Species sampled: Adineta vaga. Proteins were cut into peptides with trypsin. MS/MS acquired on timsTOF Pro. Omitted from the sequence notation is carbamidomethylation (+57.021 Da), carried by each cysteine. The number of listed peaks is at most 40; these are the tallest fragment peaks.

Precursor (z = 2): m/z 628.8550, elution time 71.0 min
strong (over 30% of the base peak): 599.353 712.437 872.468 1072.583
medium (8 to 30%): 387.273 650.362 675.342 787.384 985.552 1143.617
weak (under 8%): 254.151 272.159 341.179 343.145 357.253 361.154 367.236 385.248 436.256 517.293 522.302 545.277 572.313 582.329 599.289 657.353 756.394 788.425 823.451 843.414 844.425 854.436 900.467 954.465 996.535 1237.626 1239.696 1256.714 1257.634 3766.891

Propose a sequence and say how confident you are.
LASLCLPDIVR
Match confidence: very strong

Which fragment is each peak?
254.15 (b3-H2O); 272.16 (b3); 343.15 (SLC-H2O internal); 357.25 (a4); 361.15 (SLC internal); 367.24 (b4-H2O); 385.25 (b4); 387.27 (y3); 545.28 (b5); 572.31 (y10^2); 582.33 (y5-NH3); 599.35 (y5); 712.44 (y6); 872.47 (y7); 985.55 (y8); 1072.58 (y9); 1143.62 (y10); 1256.71 (precursor)

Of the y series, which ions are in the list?
y3, y5, y6, y7, y8, y9 and y10.

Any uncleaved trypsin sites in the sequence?
It has none.